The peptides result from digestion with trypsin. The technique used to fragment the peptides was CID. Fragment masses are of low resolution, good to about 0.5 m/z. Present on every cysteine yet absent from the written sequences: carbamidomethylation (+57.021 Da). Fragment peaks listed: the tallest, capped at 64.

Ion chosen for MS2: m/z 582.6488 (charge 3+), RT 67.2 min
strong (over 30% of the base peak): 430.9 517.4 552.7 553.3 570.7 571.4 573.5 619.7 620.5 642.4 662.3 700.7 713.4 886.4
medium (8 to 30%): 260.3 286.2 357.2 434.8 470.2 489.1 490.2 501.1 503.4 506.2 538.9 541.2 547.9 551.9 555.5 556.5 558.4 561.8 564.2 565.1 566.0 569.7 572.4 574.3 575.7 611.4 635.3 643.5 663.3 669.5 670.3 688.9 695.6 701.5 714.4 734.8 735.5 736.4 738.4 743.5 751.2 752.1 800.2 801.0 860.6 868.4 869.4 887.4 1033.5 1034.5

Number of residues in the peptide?
The peptide is 16 residues long.

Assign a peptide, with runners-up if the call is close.
NEILAESEFAAPTIIK (99%)

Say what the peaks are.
{"y(2)": 260.3, "y(5)^2": 286.2, "b(3) or y(7)^2": 357.2, "y(8)^2": 430.9, "b(8)-H2O^2": 434.8, "b(4)": 470.2, "b(9)^2": 517.4, "y(10)^2": 538.9, "b(5)": 541.2, "b(10)^2": 552.7, "y(5)": 571.4, "y(5) M+1": 572.4, "y(6)": 642.4, "y(6) M+1": 643.5, "b(6)": 670.3, "y(13)^2": 695.6, "y(7)": 713.4, "y(7) M+1": 714.4, "y(14)^2": 752.1, "y(8)": 860.6, "b(8)-H2O": 868.4, "b(8)": 886.4, "b(8) M+1": 887.4, "b(9)": 1033.5, "b(9) M+1": 1034.5}

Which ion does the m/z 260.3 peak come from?
m/z 260.3 represents y(2), namely the last 2 residues (IK), charge 1+.

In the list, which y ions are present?
y2, y5, y6, y7, y8, y10, y13 and y14.